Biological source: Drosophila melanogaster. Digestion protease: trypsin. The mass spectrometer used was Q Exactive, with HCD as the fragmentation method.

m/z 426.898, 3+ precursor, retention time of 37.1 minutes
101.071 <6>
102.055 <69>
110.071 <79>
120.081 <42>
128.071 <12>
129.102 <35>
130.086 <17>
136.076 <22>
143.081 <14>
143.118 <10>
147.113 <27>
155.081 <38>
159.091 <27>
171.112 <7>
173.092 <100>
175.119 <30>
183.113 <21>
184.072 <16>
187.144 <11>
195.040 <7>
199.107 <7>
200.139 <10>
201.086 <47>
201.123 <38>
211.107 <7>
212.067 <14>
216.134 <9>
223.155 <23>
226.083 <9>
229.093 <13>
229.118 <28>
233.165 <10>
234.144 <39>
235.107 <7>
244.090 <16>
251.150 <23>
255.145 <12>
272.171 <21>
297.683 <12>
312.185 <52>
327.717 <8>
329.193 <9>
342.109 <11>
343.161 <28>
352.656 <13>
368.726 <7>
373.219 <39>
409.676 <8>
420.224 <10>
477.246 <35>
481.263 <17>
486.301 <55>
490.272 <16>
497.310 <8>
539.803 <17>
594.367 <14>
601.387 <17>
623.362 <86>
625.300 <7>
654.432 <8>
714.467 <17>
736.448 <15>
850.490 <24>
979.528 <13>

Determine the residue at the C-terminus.
The residue is arginine (R).

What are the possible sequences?
AEVENIHITPR (near certain)

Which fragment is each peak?
175.119: y1 +R; 272.171: y2 +P; 373.219: y3 +T; 486.301: y4 +I; 623.362: y5 +H; 312.185: y5++; 736.448: y6 +I; 368.726: y6++; 850.490: y7 +N; 979.528: y8 +E; 490.272: y8++; 539.803: y9++ +V; 201.086: b2 +AE; 255.145: y2-NH3; 481.263: y8-H2O++; 173.092: a2; 171.112: int(TP-CO); 199.107: int(TP); 201.123: int(EV-CO); 211.107: int(EV-H2O); 223.155: int(IH-CO); 226.083: int(EN-H2O); 229.118: int(EV); 244.090: int(EN); 251.150: int(IH); 343.161: int(VEN); 102.055: imm. E; 110.071: imm. H

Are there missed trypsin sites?
No site was missed.

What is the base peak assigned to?
m/z 173.092 is assigned as a2, that is, the first 2 residues (AE), charge 1+, minus CO.